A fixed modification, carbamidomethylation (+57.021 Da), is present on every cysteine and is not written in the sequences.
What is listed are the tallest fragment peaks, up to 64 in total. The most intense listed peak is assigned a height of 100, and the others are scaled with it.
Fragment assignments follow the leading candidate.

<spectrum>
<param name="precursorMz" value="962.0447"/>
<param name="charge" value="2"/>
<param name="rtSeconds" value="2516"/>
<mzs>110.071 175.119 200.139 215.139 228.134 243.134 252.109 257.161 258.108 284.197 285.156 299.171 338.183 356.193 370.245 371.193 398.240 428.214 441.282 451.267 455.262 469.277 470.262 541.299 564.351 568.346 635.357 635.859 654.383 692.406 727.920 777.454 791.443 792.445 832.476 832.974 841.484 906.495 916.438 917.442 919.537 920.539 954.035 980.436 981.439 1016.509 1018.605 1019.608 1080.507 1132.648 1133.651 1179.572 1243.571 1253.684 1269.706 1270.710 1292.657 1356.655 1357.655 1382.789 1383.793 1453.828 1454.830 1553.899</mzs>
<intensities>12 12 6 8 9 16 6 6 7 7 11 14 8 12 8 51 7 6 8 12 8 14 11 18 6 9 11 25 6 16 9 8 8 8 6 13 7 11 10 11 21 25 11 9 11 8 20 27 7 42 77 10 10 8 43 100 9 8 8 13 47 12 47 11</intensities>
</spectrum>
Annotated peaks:
y1: 175.12
y2: 338.18
y3: 451.27
y4: 564.35
y5: 692.41
y7: 919.54
y8: 1018.61
y9: 1132.65
y10: 1269.71
y10++: 635.36
y11: 1382.79
y12: 1453.83
b2: 243.13
b3: 371.19
b4: 470.26
b5: 541.30
b6: 654.38
b7: 791.44
y14-NH3++: 832.48
a2: 215.14
internal VAL: 284.20
internal NIQ: 356.19
internal EQVA: 428.21
internal VNIQ: 455.26
imm H: 110.07
y14-NH3++ 13C: 832.97
Proposed peptide: LEQVALHNVNIQILYR (prob. 99%)
Precursor mass error: +0.6 ppm; Matched intensity: 39%; Bond coverage: 13 of 15; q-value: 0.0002; Order not fixed by the main ion series: L1-E2, N10-I11
Likely also present: LAGGVAVLYVGANSEVEM[Oxidation]K, charge 2, m/z 962.00; its peaks: b4 299.17, b5 398.24, b6 469.28, b7 568.35, y9 980.44

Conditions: The material is from Prevotella intermedia ATCC 25611 = DSM 20706. Sample details: strain: ATCC 25611. The protease here was trypsin. Instrument and fragmentation method: Orbitrap Fusion Lumos, HCD.